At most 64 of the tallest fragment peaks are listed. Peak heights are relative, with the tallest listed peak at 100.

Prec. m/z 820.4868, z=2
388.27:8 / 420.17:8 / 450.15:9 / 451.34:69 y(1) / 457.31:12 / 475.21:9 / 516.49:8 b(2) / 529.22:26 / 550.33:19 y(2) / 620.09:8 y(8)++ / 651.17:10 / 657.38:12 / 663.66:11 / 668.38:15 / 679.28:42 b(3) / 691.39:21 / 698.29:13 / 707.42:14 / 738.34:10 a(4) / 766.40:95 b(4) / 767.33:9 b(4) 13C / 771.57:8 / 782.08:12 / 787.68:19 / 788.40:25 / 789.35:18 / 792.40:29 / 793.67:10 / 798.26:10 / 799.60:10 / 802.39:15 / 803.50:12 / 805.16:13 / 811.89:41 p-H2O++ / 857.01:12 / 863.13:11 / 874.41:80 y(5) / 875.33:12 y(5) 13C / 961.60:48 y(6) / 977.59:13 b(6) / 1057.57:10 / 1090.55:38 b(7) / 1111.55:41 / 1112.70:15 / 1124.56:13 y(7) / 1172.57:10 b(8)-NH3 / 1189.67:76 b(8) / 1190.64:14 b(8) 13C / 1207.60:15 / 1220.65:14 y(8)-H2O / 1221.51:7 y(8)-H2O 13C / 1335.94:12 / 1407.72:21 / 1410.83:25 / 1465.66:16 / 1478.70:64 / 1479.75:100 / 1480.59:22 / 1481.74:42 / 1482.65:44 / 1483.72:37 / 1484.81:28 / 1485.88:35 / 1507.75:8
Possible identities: {"[+304.2071]-PNYSPNIVK[+304.2071]": "very high, 99%"}
Mass error: +0.0 ppm
Explained intensity: 41%
Backbone bonds with an ion: 7 of 8
Protein match: Beta-ureidopropionase (Upb1, Q8VC97)
Residues: 375-383
Organism: Mus musculus
Order not fixed by the main ion series: P5-N6

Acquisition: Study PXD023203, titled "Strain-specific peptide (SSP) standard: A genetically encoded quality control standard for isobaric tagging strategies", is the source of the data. Taxon: Mus musculus. The sample: material: liver; mixed channels: liver from 8 mouse strains (129S1/SvImJ, A/J, C57BL/6J, CAST/EiJ, NOD/ShiLtJ, NZO/HlLtJ, PWK/PhJ, WSB/EiJ). Protein digestion was performed with trypsin. The fragmentation method was CID, and the measurements were made on Orbitrap Eclipse. MS2 resolution: low (0.5 m/z tolerance).